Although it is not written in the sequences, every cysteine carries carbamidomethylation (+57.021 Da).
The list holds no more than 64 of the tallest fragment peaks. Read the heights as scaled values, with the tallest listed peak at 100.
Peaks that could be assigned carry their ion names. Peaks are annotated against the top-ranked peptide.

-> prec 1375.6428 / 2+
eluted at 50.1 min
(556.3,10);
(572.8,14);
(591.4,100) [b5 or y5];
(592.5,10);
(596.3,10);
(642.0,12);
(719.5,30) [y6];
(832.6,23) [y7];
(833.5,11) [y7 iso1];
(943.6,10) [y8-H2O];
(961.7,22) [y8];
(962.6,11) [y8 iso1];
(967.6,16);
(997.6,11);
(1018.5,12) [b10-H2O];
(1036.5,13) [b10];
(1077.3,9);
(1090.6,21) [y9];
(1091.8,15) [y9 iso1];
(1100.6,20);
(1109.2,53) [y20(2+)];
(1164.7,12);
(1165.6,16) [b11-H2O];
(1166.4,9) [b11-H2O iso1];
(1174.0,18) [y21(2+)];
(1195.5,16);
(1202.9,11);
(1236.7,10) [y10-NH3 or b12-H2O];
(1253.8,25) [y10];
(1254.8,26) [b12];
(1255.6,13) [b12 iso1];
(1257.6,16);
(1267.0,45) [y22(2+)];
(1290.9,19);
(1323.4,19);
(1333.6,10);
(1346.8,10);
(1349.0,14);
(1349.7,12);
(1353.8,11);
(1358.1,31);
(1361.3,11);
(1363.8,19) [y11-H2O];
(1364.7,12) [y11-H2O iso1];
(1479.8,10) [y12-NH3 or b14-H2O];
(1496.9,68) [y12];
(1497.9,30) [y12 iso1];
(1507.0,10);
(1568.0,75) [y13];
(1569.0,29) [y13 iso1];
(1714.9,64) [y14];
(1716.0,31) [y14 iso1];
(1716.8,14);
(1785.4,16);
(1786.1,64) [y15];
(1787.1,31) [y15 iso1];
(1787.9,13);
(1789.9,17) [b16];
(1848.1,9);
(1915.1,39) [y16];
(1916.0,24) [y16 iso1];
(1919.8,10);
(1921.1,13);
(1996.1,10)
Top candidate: SMWEGASSEAFADQYEQ[Deamidated]LKPSFIK
P(correct): 0.95
Modified residues: deamidation on Q17
Formula: C124H180N28O41S
Monoisotopic mass: 2749.2581 Da
Precursor error: +4.7 ppm
From protein: Protein YukE (yukE, C0SP85)
Measured neutral mass: 2749.271 Da
Residues whose order the peaks leave open: S1-M2, G5-S8, D13-Q14, K19-K24

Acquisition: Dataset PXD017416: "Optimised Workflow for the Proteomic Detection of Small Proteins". The sample analysed here came from Bacillus subtilis subsp. subtilis str. 168. Sample conditions: strain: 168 trp+; material: cells (intracellular proteins); extract: Lys-C digest; method: LTQ Orbitrap Elite, CID. Fragmentation technique: CID. Fragment masses are of low resolution, good to about 0.5 m/z.